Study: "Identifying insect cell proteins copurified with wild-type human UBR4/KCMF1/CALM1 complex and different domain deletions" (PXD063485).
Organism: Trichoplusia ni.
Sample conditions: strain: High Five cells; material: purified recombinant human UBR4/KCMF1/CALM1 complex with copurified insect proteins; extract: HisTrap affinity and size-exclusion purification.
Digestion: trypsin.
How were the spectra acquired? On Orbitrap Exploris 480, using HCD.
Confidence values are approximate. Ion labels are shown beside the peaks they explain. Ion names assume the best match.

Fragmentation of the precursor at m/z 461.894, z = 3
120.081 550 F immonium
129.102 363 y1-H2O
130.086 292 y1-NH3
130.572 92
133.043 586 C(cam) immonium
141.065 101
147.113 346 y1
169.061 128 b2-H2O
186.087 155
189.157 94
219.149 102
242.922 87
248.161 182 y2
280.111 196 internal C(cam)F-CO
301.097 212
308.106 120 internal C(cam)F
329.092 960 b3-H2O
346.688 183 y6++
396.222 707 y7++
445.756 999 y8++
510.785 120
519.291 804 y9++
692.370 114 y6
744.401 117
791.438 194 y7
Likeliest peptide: EGC(cam)FVVRNSSTK (confidence 99%)
Share of listed intensity explained: 86%; Cleavages seen: 6 of 11; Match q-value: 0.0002; Protein match: Tyrosine-protein kinase (LOC113508413, A0A7E5X4A6); Organism: Trichoplusia ni; Order taken from the database: E1-C3, R7-S10